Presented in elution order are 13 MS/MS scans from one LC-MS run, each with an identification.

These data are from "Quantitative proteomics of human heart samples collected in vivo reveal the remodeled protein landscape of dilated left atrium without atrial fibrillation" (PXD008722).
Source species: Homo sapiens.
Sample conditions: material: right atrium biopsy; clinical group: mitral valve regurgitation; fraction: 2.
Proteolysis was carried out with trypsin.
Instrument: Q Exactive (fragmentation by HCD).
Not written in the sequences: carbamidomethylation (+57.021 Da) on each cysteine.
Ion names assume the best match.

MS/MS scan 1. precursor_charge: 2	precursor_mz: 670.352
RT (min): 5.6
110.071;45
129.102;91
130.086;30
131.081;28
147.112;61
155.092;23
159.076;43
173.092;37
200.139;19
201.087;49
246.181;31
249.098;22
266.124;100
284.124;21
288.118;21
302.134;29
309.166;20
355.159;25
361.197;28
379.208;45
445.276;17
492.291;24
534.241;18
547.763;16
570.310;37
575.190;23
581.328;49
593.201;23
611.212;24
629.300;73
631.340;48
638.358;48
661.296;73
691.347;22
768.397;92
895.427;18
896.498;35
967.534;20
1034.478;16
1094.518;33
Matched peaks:
768.40,y7
129.10,y1-H2O
147.11,y1
201.09,b2
631.34,y6
110.07,H immonium
570.31,y11²⁺
173.09,a2
896.50,y8
1094.52,b11
246.18,y2
130.09,y1-NH3
302.13,b3
355.16,b4-H2O
691.35,b7-H2O
284.12,b3-H2O
967.53,y9
200.14,int AK
895.43,b9
445.28,y4
547.76,b11²⁺
Top candidate: AETAAKHGEAQVK - 0.99
Elemental formula: C56H94N18O20; Matched intensity: 53%; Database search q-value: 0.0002

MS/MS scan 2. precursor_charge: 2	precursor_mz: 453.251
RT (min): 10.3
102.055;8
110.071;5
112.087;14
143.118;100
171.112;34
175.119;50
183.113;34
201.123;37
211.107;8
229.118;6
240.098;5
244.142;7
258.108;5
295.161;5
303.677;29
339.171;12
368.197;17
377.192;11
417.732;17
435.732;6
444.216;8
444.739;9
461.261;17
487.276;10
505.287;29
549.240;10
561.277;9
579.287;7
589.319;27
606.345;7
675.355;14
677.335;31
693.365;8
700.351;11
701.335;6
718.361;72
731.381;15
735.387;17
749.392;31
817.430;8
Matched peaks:
143.12,a2
718.36,y5-NH3
175.12,y1
201.12,int VE-CO
171.11,b2
303.68,y4²⁺
589.32,y4-NH3
417.73,y6²⁺
368.20,y5²⁺
735.39,y5
461.26,y3-NH3
731.38,b6
112.09,R-NH3 immonium
444.74,prec-NH3²⁺
561.28,int EQFR
102.06,E immonium
211.11,int VE-H2O
817.43,y6-NH3
606.35,y4
229.12,int VE
240.10,int EQ-H2O
258.11,int EQ
295.16,y4-NH3²⁺
Top candidate: AVEQFRR - 0.99
Elemental formula: C39H64N14O11; Matched intensity: 68%; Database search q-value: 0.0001; From protein: Glycogen debranching enzyme (AGL, P35573)

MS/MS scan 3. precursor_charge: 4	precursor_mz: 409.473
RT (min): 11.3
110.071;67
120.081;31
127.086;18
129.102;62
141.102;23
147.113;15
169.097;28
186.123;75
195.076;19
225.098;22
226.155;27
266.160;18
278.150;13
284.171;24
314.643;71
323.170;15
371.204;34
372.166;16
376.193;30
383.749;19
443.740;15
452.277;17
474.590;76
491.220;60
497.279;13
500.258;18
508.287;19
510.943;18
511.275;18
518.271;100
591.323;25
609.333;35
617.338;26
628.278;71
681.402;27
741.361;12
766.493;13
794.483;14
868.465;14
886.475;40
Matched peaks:
474.59,y12³⁺
186.12,a2
314.64,y5²⁺
628.28,y5
110.07,H immonium
491.22,y4
376.19,y3
681.40,int PRKDLA
497.28,int PRKD
741.36,y6
Top candidate: NVPRKDLAIHDNSR - 0.90
Elemental formula: C68H115N25O22; Matched intensity: 40%; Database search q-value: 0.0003; From protein: Protein unc-45 homolog B (UNC45B, Q8IWX7)

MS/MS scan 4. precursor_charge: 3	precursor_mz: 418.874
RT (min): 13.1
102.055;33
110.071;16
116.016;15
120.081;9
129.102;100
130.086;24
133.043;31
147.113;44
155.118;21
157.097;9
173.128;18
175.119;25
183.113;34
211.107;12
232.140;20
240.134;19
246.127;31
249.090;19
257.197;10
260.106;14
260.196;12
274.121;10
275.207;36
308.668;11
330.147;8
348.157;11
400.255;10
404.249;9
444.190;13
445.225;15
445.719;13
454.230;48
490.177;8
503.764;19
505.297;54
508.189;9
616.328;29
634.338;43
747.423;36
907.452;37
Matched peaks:
129.10,y1-H2O
505.30,y4
454.23,y7²⁺
147.11,y1
634.34,y5
907.45,y7
747.42,y6
275.21,y2
102.06,E immonium
133.04,C(cam) immonium
246.13,int CL-CO
616.33,y5-H2O
130.09,y1-NH3
503.76,y8²⁺
249.09,b2
445.23,y7-H2O²⁺
260.11,int VC
444.19,b4-CH4SO
445.72,y7-NH3²⁺
308.67,y5-H2O²⁺
348.16,b3
257.20,y2-H2O
274.12,int CL
508.19,b4
404.25,y3
330.15,b3-H2O
490.18,b4-H2O
Top candidate: M[Oxidation]TVCLETEKK - 0.99
Elemental formula: C51H91N13O19S2; Matched intensity: 77%; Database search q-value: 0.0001; From protein: Biliverdin reductase A (BLVRA, P53004)

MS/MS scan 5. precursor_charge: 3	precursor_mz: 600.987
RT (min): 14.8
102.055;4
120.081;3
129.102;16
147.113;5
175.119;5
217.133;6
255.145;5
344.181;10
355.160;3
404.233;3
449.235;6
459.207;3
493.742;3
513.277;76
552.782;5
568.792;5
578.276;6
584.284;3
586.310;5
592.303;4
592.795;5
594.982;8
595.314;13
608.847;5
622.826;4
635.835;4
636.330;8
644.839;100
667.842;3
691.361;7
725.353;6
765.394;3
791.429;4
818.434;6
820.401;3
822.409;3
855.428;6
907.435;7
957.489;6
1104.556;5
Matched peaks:
644.84,b13²⁺
513.28,y5
595.31,prec-NH3³⁺
636.33,b13-NH3²⁺
594.98,prec-H2O³⁺
725.35,y7
175.12,y1
255.15,y2-NH3
635.84,b13-H2O²⁺
667.84,y13²⁺
765.39,b16²⁺
404.23,b8²⁺
Top candidate: GPGVRPSRTPAPDPGSPR - 0.90
Elemental formula: C76H125N27O24; Matched intensity: 61%; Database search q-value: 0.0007; From protein: DnaJ homolog subfamily C member 30, mitochondrial (DNAJC30, Q96LL9)

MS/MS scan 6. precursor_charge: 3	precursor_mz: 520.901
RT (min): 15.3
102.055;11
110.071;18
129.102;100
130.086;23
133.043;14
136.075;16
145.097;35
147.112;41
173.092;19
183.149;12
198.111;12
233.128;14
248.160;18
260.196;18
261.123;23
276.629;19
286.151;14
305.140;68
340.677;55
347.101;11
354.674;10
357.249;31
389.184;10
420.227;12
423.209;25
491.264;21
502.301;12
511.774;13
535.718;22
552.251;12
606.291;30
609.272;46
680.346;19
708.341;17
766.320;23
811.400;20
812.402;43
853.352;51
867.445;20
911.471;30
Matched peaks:
129.10,y1-H2O
305.14,b5²⁺
853.35,y7
609.27,b5
147.11,y1
606.29,y5
423.21,b3
766.32,y6
130.09,y1-NH3
535.72,b9²⁺
491.26,y4
680.35,a6
276.63,b4²⁺
110.07,H immonium
260.20,y2
708.34,b6
133.04,C(cam) immonium
286.15,b2
552.25,b4
420.23,y3
102.06,a1
347.10,int CDA
389.18,b7-H2O²⁺
354.67,b6²⁺
Top candidate: [Acetyl]-SRHEGVSCDACLK - 0.99
Elemental formula: C61H101N21O23S2; Matched intensity: 63%; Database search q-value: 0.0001; From protein: E3 ubiquitin-protein ligase KCMF1 (KCMF1, Q9P0J7)

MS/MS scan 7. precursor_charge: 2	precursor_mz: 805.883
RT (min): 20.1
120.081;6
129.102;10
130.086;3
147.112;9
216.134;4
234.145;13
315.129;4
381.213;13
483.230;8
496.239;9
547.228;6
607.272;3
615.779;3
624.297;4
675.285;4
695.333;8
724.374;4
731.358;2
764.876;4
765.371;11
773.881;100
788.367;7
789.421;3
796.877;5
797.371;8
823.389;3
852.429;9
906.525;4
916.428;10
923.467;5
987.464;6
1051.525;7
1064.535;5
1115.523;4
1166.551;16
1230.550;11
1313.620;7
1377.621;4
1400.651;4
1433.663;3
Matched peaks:
773.88,prec-CH4SO²⁺
1166.55,b10-CH4SO
381.21,y3
234.15,y2
1230.55,b10
129.10,y1-H2O
916.43,b7
496.24,y4
852.43,b7-CH4SO
147.11,y1
695.33,y6
797.37,prec-NH3²⁺
483.23,b4-CH4SO
788.37,b6
1313.62,b11-CH4SO
1051.53,b9-CH4SO
547.23,b4
120.08,F immonium
987.46,b8
923.47,b8-CH4SO
796.88,prec-H2O²⁺
1064.54,y9
315.13,int AQD
1400.65,b12-CH4SO
675.29,b5
1115.52,b9
624.30,y5
1377.62,b11
216.13,y2-H2O
724.37,b6-CH4SO
130.09,y1-NH3
607.27,y5-NH3
823.39,y7
615.78,b10²⁺
Top candidate: RM[Oxidation]QDQLQAQDFSK - 0.99
Elemental formula: C66H107N21O24S; Matched intensity: 92%; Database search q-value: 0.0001; From protein: EH domain-containing protein 3 (EHD3, Q9NZN3)

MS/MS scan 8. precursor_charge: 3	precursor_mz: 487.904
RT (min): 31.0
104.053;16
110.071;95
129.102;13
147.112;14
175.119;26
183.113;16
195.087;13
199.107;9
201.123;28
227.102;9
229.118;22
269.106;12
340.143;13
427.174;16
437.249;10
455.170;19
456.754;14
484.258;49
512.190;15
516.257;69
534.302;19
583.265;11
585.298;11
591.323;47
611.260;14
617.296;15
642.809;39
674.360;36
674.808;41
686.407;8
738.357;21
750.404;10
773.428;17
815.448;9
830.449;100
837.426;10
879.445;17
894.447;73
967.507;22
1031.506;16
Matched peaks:
830.45,y8-CH4SO
110.07,H immonium
894.45,y8
516.26,y9²⁺
484.26,y9-CH4SO²⁺
591.32,y5
674.81,y12²⁺
642.81,y12-CH4SO²⁺
674.36,y6-CH4SO
201.12,a2
175.12,y1
229.12,b2
967.51,y9-CH4SO
738.36,y6
455.17,int DAMH
534.30,y4
773.43,y7-CH4SO
1031.51,y9
104.05,M immonium
617.30,y11²⁺
195.09,int HG
340.14,int AMH
269.11,int MH
585.30,y11-CH4SO²⁺
837.43,y7
437.25,y3
Top candidate: IDAMHGVM[Oxidation]GPYVR - 0.99
Elemental formula: C63H100N18O18S2; Matched intensity: 83%; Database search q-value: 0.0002; From protein: Phosphoglucomutase-like protein 5 (PGM5, Q15124)

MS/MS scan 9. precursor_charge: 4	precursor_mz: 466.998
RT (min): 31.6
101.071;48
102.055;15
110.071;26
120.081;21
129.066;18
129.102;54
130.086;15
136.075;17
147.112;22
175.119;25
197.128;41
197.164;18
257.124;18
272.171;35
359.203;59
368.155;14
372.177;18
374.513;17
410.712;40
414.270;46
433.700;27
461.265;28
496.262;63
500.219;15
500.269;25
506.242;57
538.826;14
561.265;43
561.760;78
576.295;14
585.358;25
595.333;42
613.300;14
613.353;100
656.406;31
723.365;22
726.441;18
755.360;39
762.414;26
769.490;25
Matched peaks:
613.35,b5
561.76,y10-NH3²⁺
496.26,y4
359.20,y3
506.24,y9²⁺
101.07,Q immonium
561.27,y10-H2O²⁺
595.33,y5
755.36,y6
272.17,y2
433.70,y7-NH3²⁺
110.07,H immonium
175.12,y1
585.36,a5
500.27,b4
726.44,b6
372.18,int LEE
129.07,int GA
257.12,int QGA
102.06,E immonium
Top candidate: KLEELIQGAQCVHSPR - 0.99
Elemental formula: C79H133N25O25S; Matched intensity: 61%; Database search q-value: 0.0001; From protein: Superkiller complex protein 2 (SKIC2, Q15477)

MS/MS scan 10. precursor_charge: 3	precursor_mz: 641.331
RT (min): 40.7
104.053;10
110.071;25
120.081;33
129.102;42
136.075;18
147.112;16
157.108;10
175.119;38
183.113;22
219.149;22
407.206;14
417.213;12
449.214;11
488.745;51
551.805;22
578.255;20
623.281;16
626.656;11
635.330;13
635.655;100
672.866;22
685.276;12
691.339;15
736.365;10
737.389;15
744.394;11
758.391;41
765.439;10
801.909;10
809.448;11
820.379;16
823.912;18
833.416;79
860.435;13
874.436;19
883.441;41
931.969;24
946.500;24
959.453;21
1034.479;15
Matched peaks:
635.66,prec-NH3³⁺
833.42,y7
488.75,b7²⁺
758.39,b12²⁺
883.44,y14²⁺
175.12,y1
946.50,y8
672.87,y11²⁺
551.81,y9²⁺
959.45,b7-NH3
578.26,b4
874.44,b14²⁺
136.08,Y immonium
823.91,b13²⁺
820.38,b6
623.28,y5
737.39,y12²⁺
691.34,b5
407.21,y3
635.33,prec-H2O³⁺
417.21,y7²⁺
449.21,b3
801.91,y13²⁺
104.05,M immonium
157.11,y1-H2O
736.37,y6
Top candidate: RYEELERIPLSEMTR - 0.99
Elemental formula: C82H136N24O27S; Matched intensity: 71%; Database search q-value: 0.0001; From protein: Selenoprotein M (SELENOM, Q8WWX9)

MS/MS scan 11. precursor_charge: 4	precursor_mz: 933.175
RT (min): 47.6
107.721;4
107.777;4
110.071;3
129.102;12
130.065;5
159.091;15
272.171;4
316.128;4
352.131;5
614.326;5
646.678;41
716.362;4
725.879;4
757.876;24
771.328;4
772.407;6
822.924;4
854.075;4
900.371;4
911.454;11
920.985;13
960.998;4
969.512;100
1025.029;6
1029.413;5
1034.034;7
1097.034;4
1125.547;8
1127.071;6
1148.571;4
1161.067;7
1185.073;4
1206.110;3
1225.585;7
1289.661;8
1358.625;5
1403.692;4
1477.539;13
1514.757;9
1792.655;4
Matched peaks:
969.51,y16²⁺
646.68,y16³⁺
757.88,y12-NH3²⁺
159.09,W immonium
920.99,y15²⁺
1477.54,b12
1289.66,y10
1034.03,y17²⁺
772.41,y6
1127.07,y18²⁺
1025.03,y17-H2O²⁺
614.33,y15³⁺
1029.41,b8
1792.66,b14
822.92,y13²⁺
771.33,b6
1403.69,y11
272.17,y2
961.00,y16-NH3²⁺
900.37,b7
316.13,int EW
Top candidate: KPEDWDEEM[Oxidation]DGEWEPPVIQNPEYKGEWKPR - 0.90
Elemental formula: C167H237N41O55S; Matched intensity: 72%; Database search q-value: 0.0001; From protein: Calreticulin (CALR, P27797)

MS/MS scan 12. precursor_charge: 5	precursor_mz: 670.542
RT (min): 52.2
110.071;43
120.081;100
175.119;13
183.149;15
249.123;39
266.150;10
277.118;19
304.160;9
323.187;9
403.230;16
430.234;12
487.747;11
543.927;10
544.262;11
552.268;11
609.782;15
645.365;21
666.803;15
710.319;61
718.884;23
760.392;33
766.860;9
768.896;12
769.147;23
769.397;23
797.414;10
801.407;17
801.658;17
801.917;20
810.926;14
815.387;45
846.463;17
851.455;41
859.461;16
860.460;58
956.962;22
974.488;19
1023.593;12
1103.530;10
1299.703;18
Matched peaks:
120.08,F immonium
710.32,y12²⁺
860.46,b15²⁺
815.39,y14²⁺
110.07,H immonium
851.46,b15-H2O²⁺
249.12,a2
760.39,y6
718.88,b12²⁺
956.96,y17²⁺
645.37,y5
801.92,b14-H2O²⁺
974.49,y8
277.12,b2
1299.70,b11
403.23,y3
859.46,y7
666.80,y11²⁺
609.78,y10²⁺
810.93,b14²⁺
175.12,y1
430.23,y7²⁺
544.26,y14³⁺ iso1
487.75,y8²⁺
552.27,y9²⁺
543.93,y14³⁺
1103.53,y9
304.16,y2
323.19,y5²⁺
766.86,y13²⁺
Top candidate: FENLREIGNLLHPSVPISNDEDVDNKVER - 0.99
Elemental formula: C144H230N42O50; Matched intensity: 83%; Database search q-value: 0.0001; From protein: Serine--tRNA ligase, cytoplasmic (SARS1, P49591)

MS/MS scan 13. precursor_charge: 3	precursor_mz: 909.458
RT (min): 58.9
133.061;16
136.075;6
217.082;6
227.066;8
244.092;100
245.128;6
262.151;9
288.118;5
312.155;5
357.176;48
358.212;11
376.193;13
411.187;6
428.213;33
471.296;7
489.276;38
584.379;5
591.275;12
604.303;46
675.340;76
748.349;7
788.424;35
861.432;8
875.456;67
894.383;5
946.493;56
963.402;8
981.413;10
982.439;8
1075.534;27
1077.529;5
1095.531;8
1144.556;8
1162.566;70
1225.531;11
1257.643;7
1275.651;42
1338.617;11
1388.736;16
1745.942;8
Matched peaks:
244.09,b2
675.34,y6
1162.57,y11
875.46,y8
946.49,y9
357.18,b3
604.30,y5
1275.65,y12
489.28,y4
788.42,y7
428.21,b4
1075.53,y10
1388.74,y13
376.19,y3
591.28,b5
358.21,int PFL
1338.62,b12
1225.53,b11
981.41,b9
262.15,y2
963.40,b9-H2O
227.07,b2-NH3
1745.94,y16
1144.56,y11-H2O
471.30,int PFLI
1257.64,y12-H2O
245.13,int PF
217.08,int DT
136.08,Y immonium
411.19,b4-NH3
584.38,int PFLIL
894.38,b8
288.12,int SEA
Top candidate: DQIAYSDTSPFLILSEASLADLNSR - 0.99
Elemental formula: C119H188N30O43; Matched intensity: 93%; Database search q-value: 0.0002; From protein: Mitochondrial amidoxime-reducing component 1 (MTARC1, Q5VT66)